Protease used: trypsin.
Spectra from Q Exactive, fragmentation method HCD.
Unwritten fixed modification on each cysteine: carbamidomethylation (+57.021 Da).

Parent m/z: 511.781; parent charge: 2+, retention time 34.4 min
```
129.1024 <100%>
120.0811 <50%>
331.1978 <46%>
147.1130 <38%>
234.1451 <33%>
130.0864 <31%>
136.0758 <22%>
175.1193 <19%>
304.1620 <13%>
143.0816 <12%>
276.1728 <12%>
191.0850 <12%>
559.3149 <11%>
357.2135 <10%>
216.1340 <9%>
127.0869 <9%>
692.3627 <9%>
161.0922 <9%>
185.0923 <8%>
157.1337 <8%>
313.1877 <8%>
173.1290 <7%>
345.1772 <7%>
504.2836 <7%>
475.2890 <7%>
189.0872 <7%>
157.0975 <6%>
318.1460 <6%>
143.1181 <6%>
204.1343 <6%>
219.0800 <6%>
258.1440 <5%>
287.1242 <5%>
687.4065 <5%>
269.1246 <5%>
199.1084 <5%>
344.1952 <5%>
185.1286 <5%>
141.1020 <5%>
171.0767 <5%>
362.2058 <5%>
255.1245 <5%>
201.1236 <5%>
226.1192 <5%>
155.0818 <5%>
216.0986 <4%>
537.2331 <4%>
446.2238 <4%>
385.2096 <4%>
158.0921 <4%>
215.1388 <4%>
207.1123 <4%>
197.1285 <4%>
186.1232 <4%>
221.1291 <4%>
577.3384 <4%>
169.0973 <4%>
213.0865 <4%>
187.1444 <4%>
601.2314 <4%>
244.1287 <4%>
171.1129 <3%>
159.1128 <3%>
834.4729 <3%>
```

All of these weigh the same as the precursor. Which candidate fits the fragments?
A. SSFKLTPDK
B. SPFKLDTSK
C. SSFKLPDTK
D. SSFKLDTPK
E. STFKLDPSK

E fits best. Matched b and y ions: 1 for A, 3 for B, 1 for C, 1 for D and 10 for E.

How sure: near certain, 99%
Interpreted peaks: 120.0811 imm(F) | 129.1024 y1-H2O | 130.0864 y1-NH3 | 147.1130 y1 | 157.0975 int(PS-CO) | 161.0922 a2 | 171.0767 b2-H2O | 185.0923 int(PS) | 189.0872 b2 | 213.0865 int(DP) | 216.1340 y2-H2O | 234.1451 y2 | 276.1728 int(FK) | 313.1877 y3-H2O | 318.1460 b3-H2O | 331.1978 y3 | 357.2135 int(KLD) | 446.2238 y4 | 504.2836 int(FKLD) | 559.3149 y5 | 577.3384 b5 | 687.4065 y6 | 692.3627 b6 | 834.4729 y7